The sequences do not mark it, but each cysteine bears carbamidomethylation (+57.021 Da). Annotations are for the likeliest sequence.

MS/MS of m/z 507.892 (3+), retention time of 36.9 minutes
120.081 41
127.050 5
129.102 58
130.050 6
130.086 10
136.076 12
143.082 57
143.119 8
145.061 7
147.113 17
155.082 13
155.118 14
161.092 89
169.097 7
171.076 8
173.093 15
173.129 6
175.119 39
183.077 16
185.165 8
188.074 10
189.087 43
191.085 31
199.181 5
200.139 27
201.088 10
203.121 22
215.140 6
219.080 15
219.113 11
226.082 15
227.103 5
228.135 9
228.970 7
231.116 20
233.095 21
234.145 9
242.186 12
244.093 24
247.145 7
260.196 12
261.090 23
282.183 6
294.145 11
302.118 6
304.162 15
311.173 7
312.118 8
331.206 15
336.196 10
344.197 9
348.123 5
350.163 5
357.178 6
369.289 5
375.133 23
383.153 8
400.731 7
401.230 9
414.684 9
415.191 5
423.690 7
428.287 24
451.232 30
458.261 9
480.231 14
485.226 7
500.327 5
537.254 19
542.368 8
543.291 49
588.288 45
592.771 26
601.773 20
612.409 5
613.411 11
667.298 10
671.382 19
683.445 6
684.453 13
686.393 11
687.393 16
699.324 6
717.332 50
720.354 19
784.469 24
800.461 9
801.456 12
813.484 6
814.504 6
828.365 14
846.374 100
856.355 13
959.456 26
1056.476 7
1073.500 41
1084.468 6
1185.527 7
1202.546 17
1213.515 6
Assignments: Imm-F = 120.081, a2 = 161.092, b2-H2O = 171.076, y1 = 175.119, b2 = 189.087, internal SM-CO = 191.085, internal NI-CO = 200.139, internal SM = 219.080, internal EN-H2O = 226.082, internal NI = 228.135, internal ME-CO = 233.095, internal EN = 244.093, internal ME = 261.090, b3-H2O = 302.118, y2 = 304.162, internal SME = 348.123, y5-H2O^2 = 350.163, internal ENI = 357.178, internal MEN = 375.133, y6-H2O^2 = 414.684, y6^2 = 423.690, y3 = 451.232, y7^2 = 480.231, y8^2 = 537.254, y4 = 588.288, y9-H2O^2 = 592.771, y9^2 = 601.773, y10^2 = 667.298, y5-H2O = 699.324, y5 = 717.332, y6-H2O = 828.365, y6 = 846.374, y7 = 959.456, y8-NH3 = 1056.476, y8 = 1073.500, y9-NH3 = 1185.527, y9 = 1202.546
Ranking: {"TSMENIEEHFER": "very high, 99%"}
PTMs: none | Theoretical neutral mass: 1520.6566 Da | Explained intensity: 53% | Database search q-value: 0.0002

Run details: The sample: organism: Metallosphaera javensis and Candidatus Micrarchaeota ARM-1; material: whole cells; treatment: co-culture with symbiont ARM-1. Peptides were generated by digestion with trypsin. Fragmentation was carried out by HCD, with Orbitrap Exploris 480 as the instrument.